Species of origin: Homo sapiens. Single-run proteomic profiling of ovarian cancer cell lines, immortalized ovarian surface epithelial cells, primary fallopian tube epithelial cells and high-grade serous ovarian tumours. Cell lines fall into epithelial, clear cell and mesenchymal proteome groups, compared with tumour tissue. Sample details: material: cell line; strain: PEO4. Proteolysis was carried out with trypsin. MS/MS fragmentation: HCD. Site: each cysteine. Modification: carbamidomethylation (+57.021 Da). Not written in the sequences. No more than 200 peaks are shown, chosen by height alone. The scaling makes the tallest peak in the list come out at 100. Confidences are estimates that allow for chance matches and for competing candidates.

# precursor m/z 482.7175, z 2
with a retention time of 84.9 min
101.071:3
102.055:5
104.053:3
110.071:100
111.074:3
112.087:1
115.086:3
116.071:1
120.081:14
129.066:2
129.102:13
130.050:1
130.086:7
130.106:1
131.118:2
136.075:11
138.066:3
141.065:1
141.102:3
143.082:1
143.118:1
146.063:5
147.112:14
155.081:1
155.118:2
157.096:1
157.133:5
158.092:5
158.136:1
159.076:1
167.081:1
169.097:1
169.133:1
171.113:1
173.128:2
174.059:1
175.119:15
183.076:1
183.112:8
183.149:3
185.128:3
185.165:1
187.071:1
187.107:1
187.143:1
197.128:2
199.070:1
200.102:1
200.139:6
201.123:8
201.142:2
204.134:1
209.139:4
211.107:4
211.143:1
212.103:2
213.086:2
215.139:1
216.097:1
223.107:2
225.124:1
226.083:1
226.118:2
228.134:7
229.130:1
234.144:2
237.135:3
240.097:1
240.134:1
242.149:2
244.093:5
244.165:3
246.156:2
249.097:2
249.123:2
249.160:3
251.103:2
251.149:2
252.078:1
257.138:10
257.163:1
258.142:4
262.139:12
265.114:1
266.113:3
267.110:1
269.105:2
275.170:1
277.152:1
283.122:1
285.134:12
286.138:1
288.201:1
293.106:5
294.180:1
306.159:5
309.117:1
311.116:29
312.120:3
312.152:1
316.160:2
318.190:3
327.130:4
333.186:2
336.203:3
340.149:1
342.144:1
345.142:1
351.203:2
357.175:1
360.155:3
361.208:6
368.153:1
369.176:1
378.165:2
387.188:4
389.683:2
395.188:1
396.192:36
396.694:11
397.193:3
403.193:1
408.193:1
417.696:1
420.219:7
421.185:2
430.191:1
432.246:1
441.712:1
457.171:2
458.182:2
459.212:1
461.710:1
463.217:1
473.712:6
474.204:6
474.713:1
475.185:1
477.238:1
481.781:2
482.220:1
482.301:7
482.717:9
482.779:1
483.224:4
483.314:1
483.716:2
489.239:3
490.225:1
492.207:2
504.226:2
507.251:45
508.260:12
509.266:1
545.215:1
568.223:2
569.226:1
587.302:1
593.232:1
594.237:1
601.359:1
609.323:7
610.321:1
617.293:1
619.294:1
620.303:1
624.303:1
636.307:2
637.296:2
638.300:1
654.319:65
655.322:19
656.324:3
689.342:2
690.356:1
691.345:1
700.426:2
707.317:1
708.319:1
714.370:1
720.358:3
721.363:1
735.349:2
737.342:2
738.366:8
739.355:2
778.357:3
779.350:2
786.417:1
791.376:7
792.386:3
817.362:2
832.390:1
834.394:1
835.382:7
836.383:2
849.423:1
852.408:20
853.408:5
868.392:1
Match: (+42.01)-MHFSSSAR, confident
Modified residues: acetylation on the N-terminus; Molecular formula: C40H61N13O13S; Calculated monoisotopic mass: 963.4233 Da; Explained intensity: 55%; Bond coverage: 7 of 7; Source protein: Ras-related protein Rab-19 (RAB19, A4D1S5); Position in protein: 1-8; Taxon: Homo sapiens; Observed mass: 963.420 Da; Order not shown by the fragments: none
Peak annotations: 175.119 y1 +R; 246.156 y2 +A; 333.186 y3 +S; 420.219 y4 +S; 507.251 y5 +S; 654.319 y6 +F; 791.376 y7 +H; 396.192 y7^2; 174.059 b1 +(+42.01)-M; 311.116 b2 +H; 458.182 b3 +F; 545.215 b4 +S; 158.092 y1-NH3; 229.130 y2-NH3; 316.160 y3-NH3; 403.193 y4-NH3; 489.239 y5-H2O; 490.225 y5-NH3; 636.307 y6-H2O; 637.296 y6-NH3; 387.188 y7-H2O^2; 293.106 b2-H2O; 146.063 a1; 283.122 a2; 430.191 a3; 473.712 precursor-H2O^2; 474.204 precursor-NH3^2; 482.717 precursor^2; 141.065 int(SA-H2O); 159.076 int(SA); 257.138 int(HF-CO); 285.134 int(HF); 104.053 immonium M; 110.071 immonium H; 112.087 immonium R-NH3; 120.081 immonium F; 111.074 immonium H isotope; 286.138 int(HF) isotope; 312.120 b2 isotope; 396.694 y7^2 isotope; 397.193 y7^2 2nd isotope; 638.300 y6-NH3 isotope; 655.322 y6 isotope; 656.324 y6 2nd isotope; 792.386 y7 isotope